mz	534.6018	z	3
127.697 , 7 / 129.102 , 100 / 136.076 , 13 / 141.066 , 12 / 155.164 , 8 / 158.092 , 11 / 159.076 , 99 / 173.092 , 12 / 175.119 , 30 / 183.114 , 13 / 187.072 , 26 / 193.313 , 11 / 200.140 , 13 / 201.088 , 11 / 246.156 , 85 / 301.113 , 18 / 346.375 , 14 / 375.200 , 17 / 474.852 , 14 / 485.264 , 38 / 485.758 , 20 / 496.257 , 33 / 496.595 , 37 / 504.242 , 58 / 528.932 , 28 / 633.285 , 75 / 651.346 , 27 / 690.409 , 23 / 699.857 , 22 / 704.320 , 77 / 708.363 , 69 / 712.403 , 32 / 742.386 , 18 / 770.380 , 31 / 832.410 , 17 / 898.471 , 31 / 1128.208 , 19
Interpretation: DANLRAEKAEEEAR
Confidence in the match: very strong
Other candidates: nothing close
Formula: C64H108N22O26; Monoisotopic mass: 1600.7805 Da; Intensity explained: 76%; Bonds covered: 10 of 13; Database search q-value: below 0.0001; Taxon: Diaphorina citri; Precursor neutral mass: 1600.784 Da; Stretches of unproven order: L4-E7
Fragment matches:
* 175.12 = y1
* 246.16 = y2
* 375.20 = y3
* 504.24 = y4
* 633.29 = y5
* 704.32 = y6
* 832.41 = y7
* 651.35 = y11 2+
* 708.36 = y12 2+
* 496.26 = y13 3+
* 187.07 = b2
* 301.11 = b3
* 770.38 = b7
* 898.47 = b8
* 485.26 = b9 2+
* 158.09 = y1-NH3
* 699.86 = y12-NH3 2+
* 159.08 = a2
* 742.39 = a7
* 528.93 = precursor-NH3 3+
* 173.09 = internal AE-CO
* 200.14 = internal KA
* 201.09 = internal AE
* 496.60 = y13 3+ 13C

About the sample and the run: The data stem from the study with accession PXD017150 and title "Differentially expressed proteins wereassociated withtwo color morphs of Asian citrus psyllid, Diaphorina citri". Taxon: Diaphorina citri. Enzyme: trypsin. Analysis was carried out on Q Exactive.